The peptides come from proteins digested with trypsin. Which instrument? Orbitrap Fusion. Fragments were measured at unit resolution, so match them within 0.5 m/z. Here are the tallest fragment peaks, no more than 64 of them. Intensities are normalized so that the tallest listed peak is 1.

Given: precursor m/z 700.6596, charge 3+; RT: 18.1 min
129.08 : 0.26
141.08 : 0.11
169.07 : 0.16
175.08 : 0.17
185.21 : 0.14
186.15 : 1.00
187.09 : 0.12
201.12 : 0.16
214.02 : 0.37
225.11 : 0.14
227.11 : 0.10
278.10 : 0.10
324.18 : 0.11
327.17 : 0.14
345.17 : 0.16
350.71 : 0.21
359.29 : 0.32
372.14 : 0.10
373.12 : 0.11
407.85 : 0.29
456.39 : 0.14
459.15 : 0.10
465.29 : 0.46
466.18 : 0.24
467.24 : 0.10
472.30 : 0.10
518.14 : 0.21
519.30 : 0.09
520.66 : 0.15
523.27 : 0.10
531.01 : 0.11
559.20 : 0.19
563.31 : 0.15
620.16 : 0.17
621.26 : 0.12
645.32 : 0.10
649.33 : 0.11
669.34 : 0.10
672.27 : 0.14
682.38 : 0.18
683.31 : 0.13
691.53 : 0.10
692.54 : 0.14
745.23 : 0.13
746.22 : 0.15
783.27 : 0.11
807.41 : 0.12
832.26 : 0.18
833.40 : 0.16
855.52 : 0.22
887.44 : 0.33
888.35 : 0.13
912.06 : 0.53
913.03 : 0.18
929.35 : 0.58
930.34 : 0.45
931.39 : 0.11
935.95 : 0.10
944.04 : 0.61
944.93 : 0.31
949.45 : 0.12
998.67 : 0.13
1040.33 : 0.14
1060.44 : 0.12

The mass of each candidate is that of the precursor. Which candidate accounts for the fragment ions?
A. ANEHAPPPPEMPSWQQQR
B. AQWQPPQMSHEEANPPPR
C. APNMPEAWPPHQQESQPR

The peptide is ANEHAPPPPEMPSWQQQR (A).

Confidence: 99%
Interpreted peaks: 175.08: y1; 186.15: b2; 359.29: b7²⁺; 373.12: y5²⁺; 407.85: b8²⁺; 456.39: b9²⁺; 465.29: y7²⁺; 520.66: b10²⁺; 523.27: b5; 559.20: y4; 620.16: b6; 669.34: b13-H2O²⁺; 692.54: y11²⁺; 745.23: y5; 832.26: y6; 929.35: y7; 1040.33: b10; 1060.44: y8